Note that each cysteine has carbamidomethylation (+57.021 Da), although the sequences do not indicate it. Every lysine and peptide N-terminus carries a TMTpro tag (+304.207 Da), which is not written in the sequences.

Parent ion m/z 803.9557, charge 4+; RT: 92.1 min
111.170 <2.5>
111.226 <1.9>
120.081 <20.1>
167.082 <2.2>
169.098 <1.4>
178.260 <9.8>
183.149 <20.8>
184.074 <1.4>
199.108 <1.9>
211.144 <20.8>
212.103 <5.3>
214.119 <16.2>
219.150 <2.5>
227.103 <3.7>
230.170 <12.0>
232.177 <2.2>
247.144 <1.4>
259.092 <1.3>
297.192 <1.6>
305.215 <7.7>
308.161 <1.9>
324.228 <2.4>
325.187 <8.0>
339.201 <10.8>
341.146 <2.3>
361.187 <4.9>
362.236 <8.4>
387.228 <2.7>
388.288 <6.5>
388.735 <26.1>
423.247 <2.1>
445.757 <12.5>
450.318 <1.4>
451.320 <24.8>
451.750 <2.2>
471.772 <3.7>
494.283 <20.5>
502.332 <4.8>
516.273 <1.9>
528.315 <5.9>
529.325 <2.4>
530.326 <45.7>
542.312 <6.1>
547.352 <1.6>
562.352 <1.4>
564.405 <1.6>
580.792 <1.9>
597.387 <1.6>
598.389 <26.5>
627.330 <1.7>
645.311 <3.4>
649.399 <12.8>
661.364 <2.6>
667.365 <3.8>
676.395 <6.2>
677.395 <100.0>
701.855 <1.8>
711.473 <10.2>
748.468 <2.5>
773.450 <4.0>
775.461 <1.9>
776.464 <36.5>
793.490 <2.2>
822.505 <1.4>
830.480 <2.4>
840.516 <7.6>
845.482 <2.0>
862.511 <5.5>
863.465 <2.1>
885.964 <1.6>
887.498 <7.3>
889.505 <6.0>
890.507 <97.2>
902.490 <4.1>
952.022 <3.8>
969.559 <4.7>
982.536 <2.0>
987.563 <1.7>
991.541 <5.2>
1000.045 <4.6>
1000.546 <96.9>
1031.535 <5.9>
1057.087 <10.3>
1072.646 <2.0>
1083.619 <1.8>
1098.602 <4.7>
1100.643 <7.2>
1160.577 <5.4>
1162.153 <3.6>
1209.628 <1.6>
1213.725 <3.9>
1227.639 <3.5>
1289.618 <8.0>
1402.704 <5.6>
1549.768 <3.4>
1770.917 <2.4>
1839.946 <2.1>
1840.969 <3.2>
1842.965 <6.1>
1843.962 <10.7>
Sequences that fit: {"GPAFVNPLIPENKEEEELFK": 0.99}
Mods: only the fixed ones; Precursor mass error: -0.4 ppm; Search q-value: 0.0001; Protein's organism: Mus musculus
Interpreted peaks: 451.320 y1, 598.389 y2, 711.473 y3, 840.516 y4, 969.559 y5, 1098.602 y6, 1227.639 y7, 830.480 y8 2+, 887.498 y9 2+, 952.022 y10 2+, 1000.546 y11 2+, 667.365 y11 3+, 1057.087 y12 2+, 1162.153 y14 2+, 362.236 b1, 530.326 b3, 677.395 b4, 776.464 b5, 890.507 b6, 987.563 b7, 1100.643 b8, 1213.725 b9, 822.505 y4-H2O, 1209.628 y7-H2O, 991.541 y11-H2O 2+, 1083.619 b8-NH3, 502.332 a3, 649.399 a4, 748.468 a5, 862.511 a6, 1072.646 a8, 169.098 internal PA, 183.149 internal PL-CO, 199.108 internal PE-CO, 211.144 internal PL, 212.103 internal NP, 214.119 internal VN, 219.150 internal FV-CO, 227.103 internal PE, 247.144 internal FV, 259.092 internal EE, 324.228 internal PLI, 325.187 internal NPL, 341.146 internal PEN, 361.187 internal FVN, 547.352 internal NK, 562.352 internal KE, 676.395 internal ENK, 773.450 internal PENK, 902.490 internal PENKE, 1031.535 internal PENKEE, 120.081 Imm-F, 305.215 cleaved tag

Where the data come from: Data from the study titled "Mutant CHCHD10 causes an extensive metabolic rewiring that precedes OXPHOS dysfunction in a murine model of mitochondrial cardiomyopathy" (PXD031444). Sample from Mus musculus. Experimental condition: material: heart. Enzyme: trypsin. The instrument in this experiment was Orbitrap Fusion Lumos; ions were fragmented by HCD.